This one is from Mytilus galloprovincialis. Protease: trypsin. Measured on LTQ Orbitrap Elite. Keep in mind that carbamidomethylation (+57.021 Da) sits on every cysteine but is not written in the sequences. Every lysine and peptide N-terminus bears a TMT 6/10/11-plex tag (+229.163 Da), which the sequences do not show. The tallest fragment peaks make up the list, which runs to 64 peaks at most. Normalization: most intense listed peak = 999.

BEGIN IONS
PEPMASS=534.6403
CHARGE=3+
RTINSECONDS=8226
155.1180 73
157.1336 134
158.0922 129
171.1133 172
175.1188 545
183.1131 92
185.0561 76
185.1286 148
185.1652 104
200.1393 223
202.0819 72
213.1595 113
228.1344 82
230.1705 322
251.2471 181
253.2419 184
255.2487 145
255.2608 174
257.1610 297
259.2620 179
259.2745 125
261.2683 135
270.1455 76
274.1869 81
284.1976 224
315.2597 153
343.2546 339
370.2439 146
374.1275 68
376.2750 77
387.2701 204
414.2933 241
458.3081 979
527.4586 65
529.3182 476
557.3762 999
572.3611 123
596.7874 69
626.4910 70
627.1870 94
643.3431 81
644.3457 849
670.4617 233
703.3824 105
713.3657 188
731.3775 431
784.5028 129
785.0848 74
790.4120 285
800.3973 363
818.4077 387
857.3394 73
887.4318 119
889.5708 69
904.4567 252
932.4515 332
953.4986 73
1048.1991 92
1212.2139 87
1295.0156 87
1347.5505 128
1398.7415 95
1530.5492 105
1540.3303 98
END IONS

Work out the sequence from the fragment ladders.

Since the precursor at m/z 534.6403 has charge 3+, its neutral mass is 1600.899 Da.

y-ion series, C-terminus onward, starting at 19.018 (water plus a proton):
y1 175.1188: +156.1010 = R
y2 274.1869: +99.0681 = V
y3 387.2701: +113.0832 = L/I
y4 458.3081: +71.0380 = A
y5 557.3762: +99.0681 = V
y6 670.4617: +113.0855 = L/I
y7 784.5028: +114.0411 = N
Remainder from the last y ion to MH+: 817.40 = a gap that this step does not resolve

Starting from a proton (1.007), the b series reads from the N-terminus:
b1 343.2546: +342.2473 = L/I with the terminal +229.16
b2 414.2933: +71.0387 = A
b3 529.3182: +115.0249 = D
b4 644.3457: +115.0275 = D
b5 731.3775: +87.0318 = S
b6 818.4077: +87.0302 = S
b7 932.4515: +114.0438 = N

The assignment is LADDSSNIVALVR, and calculation gives its mass as 1600.899 Da. Note that the steps do not separate L from I.

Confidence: confident
Marked peaks:
157.1336  int AL-28
158.0922  y1-17
171.1133  int VA
175.1188  y1
185.1286  int AL
185.1652  int IV-28
200.1393  int NI-28
202.0819  int SN
213.1595  int IV
228.1344  int NI
230.1705  tag ion
257.1610  y2-17
274.1869  y2
284.1976  int IVA
315.2597  a1
343.2546  b1
370.2439  y3-17
387.2701  y3
414.2933  b2
458.3081  y4
529.3182  b3
557.3762  y5
644.3457  b4
670.4617  y6
703.3824  a5
713.3657  b5-18
731.3775  b5
784.5028  y7
790.4120  a6
800.3973  b6-18
818.4077  b6
904.4567  a7
932.4515  b7